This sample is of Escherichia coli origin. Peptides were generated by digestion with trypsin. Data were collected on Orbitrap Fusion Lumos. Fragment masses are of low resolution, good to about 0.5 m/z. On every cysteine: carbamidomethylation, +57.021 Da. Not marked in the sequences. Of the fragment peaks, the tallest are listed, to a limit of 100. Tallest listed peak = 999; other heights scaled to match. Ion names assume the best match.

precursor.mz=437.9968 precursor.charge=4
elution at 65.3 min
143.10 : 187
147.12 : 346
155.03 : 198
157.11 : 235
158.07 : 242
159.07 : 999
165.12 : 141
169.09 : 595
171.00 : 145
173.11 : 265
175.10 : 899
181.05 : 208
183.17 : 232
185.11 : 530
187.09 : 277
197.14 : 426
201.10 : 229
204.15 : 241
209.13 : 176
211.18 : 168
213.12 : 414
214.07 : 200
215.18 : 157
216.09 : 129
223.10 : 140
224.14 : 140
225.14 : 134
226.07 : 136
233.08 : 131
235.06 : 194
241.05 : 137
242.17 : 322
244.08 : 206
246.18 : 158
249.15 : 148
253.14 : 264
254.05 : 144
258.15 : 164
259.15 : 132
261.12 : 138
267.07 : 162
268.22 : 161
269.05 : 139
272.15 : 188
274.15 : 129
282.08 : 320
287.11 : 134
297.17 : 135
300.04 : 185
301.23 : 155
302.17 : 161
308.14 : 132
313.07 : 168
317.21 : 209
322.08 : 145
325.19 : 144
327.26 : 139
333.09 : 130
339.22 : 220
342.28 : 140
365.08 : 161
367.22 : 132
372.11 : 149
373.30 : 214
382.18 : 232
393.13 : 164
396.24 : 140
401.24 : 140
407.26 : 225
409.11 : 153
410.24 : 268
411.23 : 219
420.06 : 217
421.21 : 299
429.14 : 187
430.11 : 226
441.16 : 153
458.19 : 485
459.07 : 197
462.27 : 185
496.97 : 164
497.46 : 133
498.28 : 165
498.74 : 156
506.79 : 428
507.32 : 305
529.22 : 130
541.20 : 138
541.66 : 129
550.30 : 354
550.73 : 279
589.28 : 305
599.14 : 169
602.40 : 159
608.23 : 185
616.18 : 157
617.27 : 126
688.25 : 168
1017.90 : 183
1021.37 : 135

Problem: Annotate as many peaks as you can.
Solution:
175.10,y1 +R
589.28,y5
458.19,y8++ +GLR
506.79,y9++ +P
550.30,y10++ +S
242.17,b2 +KL
339.22,b3 +P
224.14,b2-H2O

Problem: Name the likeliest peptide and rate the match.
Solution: KLPVPDSPGLRPTTDR
Certainty: 99%
Runners-up: none close

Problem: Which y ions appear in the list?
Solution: y1, y5, y8, y9 and y10.

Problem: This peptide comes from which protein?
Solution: Ribosomal RNA small subunit methyltransferase D (rsmD, P0ADX9), residues 23 to 38.

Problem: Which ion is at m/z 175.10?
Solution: The signal at m/z 175.10 corresponds to y1, namely the last residue (R), charge 1+.

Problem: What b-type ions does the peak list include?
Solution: b2 and b3.